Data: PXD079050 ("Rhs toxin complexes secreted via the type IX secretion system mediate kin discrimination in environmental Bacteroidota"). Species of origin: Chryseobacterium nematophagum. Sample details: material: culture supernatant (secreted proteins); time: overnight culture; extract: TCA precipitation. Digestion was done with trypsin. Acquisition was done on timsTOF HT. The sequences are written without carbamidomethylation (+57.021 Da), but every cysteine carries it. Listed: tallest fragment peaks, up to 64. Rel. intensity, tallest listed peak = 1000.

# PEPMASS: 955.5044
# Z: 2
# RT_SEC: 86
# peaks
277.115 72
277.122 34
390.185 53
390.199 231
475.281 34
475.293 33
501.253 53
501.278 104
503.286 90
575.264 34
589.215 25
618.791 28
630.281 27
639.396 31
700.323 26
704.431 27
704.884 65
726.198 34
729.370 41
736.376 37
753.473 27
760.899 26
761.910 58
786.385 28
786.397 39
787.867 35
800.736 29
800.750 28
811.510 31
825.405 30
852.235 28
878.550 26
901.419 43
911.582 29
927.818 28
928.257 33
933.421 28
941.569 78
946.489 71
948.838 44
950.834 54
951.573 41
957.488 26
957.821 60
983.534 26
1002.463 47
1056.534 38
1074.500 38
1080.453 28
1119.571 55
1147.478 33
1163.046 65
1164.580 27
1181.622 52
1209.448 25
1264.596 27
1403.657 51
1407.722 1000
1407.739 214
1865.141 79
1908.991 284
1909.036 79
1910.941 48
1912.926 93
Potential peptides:
1. EFIIPQFQLDEVLYR (confidence 60%)
Neutral mass: 1908.994 Da
Assigned peaks: 277.115 is b2, 390.199 is b3, 503.286 is b4, 760.899 is y12++, 946.489 is precursor-H2O++, 1164.580 is y9-H2O, 1407.722 is y11